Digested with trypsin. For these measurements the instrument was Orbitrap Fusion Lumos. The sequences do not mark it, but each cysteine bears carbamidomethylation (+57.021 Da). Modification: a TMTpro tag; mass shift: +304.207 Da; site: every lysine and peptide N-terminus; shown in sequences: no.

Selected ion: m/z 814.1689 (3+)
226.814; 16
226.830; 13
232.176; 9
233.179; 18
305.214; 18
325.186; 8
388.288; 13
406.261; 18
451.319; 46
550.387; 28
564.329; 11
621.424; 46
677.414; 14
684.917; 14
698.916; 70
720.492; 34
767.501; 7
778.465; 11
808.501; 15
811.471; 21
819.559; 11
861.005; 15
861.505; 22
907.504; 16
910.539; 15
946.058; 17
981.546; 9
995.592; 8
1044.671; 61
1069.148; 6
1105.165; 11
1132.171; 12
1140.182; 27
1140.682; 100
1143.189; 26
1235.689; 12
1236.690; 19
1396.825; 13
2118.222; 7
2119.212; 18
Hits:
* TGTLTEGKPQVVAVK - 99%
Molecular formula: C91[13C]21H193N21[15N]6O31
Monoisotopic mass: 2439.4882 Da
Share of listed intensity explained: 60%
Backbone bonds with an ion: 11 of 14
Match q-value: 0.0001
Stretches of unproven order: G2-T3, G7-K8, P9-Q10
Explained peaks: b8²⁺ at 698.916 | y7 at 1044.671 | y1 at 451.319 | y3 at 621.424 | y4 at 720.492 | y2 at 550.387 | b11²⁺+i at 861.505 | b10²⁺ at 811.471 | b1 at 406.261 | whole tag at 305.214 | b13²⁺ at 946.058 | b6 at 907.504 | b11²⁺ at 861.005 | b12²⁺ at 910.539 | b4 at 677.414 | b8 at 1396.825 | b3 at 564.329 | b5 at 778.465 | y5 at 819.559 | b14²⁺ at 995.592 | PQV internal at 325.186 | y9²⁺ at 767.501